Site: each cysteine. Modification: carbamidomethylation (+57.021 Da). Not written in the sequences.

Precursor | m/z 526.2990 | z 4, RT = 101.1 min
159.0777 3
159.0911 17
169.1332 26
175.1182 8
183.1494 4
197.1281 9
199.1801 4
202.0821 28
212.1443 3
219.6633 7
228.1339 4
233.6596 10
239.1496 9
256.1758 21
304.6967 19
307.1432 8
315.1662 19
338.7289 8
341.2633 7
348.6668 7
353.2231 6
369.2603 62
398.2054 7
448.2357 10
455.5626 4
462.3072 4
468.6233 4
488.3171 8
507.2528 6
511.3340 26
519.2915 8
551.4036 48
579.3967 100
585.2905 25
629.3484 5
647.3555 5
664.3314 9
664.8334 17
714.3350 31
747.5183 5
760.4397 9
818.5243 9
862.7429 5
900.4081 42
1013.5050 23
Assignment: VRIPLPVSNILWEHCIR 0.99
Modifications: only the fixed ones; Monoisotopic mass: 2101.1619 Da; Intensity explained: 77%; Cleavages seen: 12 of 16; Protein match: Syndetin (VPS50, Q96JG6); Protein positions: 837-853; Species: Homo sapiens; Residues the ladder does not order: V1-R2, S8-I10, C15-I16
Ion assignments: W immonium at 159.0911, internal-PV-CO at 169.1332, y1 at 175.1182, internal-PV at 197.1281, internal-SN at 202.0821, internal-NI at 228.1339, b4^2+ at 233.6596, b2-NH3 at 239.1496, b2 at 256.1758, internal-SNI at 315.1662, b6^2+ at 338.7289, a3 at 341.2633, y5-H2O^2+ at 348.6668, b3 at 369.2603, internal-PVSN at 398.2054, y3 at 448.2357, y7^2+ at 507.2528, a5 at 551.4036, b5 at 579.3967, y4 at 585.2905, y10^2+ at 664.3314, y5 at 714.3350, y6 at 900.4081, y7 at 1013.5050

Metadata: The sample was obtained from Homo sapiens. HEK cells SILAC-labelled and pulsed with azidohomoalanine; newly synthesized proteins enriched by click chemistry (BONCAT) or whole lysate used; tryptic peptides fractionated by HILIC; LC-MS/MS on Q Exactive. Sample conditions: material: cultured cells; fraction: HILIC fraction 9. Proteins were proteolysed with trypsin. Fragmentation: HCD.